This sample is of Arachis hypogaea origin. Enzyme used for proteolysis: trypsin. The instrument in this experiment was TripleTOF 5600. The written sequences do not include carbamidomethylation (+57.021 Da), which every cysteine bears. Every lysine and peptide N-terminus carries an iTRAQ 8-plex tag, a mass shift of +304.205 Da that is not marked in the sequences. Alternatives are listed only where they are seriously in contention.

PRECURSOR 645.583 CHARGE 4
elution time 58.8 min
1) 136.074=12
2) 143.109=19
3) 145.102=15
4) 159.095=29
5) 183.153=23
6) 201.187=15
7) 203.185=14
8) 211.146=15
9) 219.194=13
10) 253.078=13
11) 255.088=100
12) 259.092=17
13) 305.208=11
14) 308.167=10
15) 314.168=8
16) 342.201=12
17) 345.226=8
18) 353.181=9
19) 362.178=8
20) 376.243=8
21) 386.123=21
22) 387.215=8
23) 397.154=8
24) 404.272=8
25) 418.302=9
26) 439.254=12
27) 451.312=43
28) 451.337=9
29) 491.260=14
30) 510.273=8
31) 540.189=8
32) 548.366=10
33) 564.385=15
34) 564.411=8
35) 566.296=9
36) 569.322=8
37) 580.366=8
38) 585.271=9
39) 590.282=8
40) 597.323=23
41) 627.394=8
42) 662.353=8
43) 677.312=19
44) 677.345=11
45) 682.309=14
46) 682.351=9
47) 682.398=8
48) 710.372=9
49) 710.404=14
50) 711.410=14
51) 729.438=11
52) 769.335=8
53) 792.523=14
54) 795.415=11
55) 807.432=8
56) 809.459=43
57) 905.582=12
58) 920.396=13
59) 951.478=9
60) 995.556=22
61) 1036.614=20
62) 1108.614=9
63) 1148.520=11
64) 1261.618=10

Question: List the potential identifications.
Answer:
- YELVWIPILDLNEGESTQR (prob. 99%)

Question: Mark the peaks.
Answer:
* 491.260 = y4
* 677.312 = y6
* 920.396 = y8
* 1148.520 = y10
* 1261.618 = y11
* 597.323 = b2
* 710.404 = b3
* 809.459 = b4
* 995.556 = b5
* 1108.614 = b6
* 569.322 = a2
* 682.398 = a3
* 342.201 = int(ELV)
* 439.254 = int(PILD)
* 136.074 = Imm-Y

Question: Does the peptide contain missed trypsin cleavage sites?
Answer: There are none.